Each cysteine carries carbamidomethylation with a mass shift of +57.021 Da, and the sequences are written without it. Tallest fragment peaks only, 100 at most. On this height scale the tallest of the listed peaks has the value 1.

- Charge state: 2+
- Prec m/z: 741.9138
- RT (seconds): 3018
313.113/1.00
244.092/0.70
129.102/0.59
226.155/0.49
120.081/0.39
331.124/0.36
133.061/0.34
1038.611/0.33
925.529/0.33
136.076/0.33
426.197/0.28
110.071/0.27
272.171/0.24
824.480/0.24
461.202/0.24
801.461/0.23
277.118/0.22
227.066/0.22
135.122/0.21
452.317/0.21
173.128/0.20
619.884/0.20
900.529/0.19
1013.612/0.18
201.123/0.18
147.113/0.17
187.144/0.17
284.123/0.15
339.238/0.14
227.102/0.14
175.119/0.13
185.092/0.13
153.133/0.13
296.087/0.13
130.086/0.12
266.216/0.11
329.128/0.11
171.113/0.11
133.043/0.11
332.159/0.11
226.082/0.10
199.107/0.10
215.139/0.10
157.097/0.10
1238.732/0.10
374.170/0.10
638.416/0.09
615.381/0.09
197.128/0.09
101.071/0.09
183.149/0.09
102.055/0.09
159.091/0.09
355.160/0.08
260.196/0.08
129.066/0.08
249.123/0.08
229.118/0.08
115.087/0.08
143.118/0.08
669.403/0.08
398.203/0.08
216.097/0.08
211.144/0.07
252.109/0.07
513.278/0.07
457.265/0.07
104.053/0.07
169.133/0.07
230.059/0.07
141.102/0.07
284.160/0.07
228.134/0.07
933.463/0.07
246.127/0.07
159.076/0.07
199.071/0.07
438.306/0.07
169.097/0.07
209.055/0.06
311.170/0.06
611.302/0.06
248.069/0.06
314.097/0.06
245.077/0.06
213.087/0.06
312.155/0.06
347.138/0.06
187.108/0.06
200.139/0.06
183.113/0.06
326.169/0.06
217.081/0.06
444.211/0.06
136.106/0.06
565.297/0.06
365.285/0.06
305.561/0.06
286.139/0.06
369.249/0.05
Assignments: y1 +K (147.113), y2 +L (260.196), y6 (615.381), y7 +W (801.461), y8 +V (900.529), y9 +L (1013.612), y11^2 +PK (619.884), b2 +ED (245.077), y1-H2O (129.102), y1-NH3 (130.086), b2-H2O (227.066), b5-H2O (565.297), a1 (102.055), a2 (217.081), imm(W) (159.091)
First choice: EDPKLVWAANVLK - 0.90
Modifications: none
Molecular formula: C69H111N17O19
Monoisotopic mass: 1481.8242 Da
Share of listed intensity explained: 17%
Backbone bonds with an ion: 7 of 12
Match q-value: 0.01
Protein match: Nebulin (Neb, A0A571BF58)
Location: 4509-4521
Protein's organism: Mus musculus
Neutral mass: 1481.813 Da
Residues the ladder does not order: E1-D2, P3-K4, A8-V11

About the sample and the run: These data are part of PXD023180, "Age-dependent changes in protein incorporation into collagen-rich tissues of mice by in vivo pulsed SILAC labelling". The material is from Mus musculus. Sample details: treatment: pulsed SILAC heavy lysine diet. Digestion was done with trypsin. Acquired with HCD fragmentation.